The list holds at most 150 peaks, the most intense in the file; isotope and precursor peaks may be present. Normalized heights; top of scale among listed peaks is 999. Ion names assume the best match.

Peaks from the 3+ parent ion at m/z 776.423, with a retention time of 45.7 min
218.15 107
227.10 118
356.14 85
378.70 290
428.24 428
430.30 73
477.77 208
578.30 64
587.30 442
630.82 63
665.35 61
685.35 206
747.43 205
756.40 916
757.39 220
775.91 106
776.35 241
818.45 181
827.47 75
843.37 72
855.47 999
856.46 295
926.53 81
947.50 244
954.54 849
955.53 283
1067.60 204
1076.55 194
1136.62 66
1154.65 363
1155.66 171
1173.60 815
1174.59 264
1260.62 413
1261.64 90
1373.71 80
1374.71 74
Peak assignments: y2 +AK (218.15), y4 +VI (430.30), y7 +TSE (747.43), y8 +A (818.45), y9 +E (947.50), y10 +E (1076.55), y11 +P (1173.60), y11 2+ (587.30), y12 +S (1260.62), y12 2+ (630.82), y13 +L (1373.71), b7 (685.35), b8 +A (756.40), b8 2+ (378.70), b9 +V (855.47), b9 2+ (428.24), b10 +V (954.54), b10 2+ (477.77), b12 +LS (1154.65), y11-H2O 2+ (578.30), a9 (827.47), int PE (227.10), int PEE (356.14), b10 isotope (955.53), b12 isotope (1155.66), y13 isotope (1374.71)
Peptide matches:
1) RLADTGAAVVLSPEEATSEVIAK [high, 99%]
Chemical formula: C100H171N27O36
Calculated mass: 2326.2380 Da
Intensity explained: 82%
Bond coverage: 12 of 22
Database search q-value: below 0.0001
From protein: DNTP-hexose glycosyl transferase (RAM_03265, A0A9R0NR83)
Species: Amycolatopsis mediterranei

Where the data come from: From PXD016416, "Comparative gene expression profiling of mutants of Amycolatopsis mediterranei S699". The biological source of the sample is Amycolatopsis mediterranei S699. Enzyme: trypsin. These spectra were measured on Q Exactive.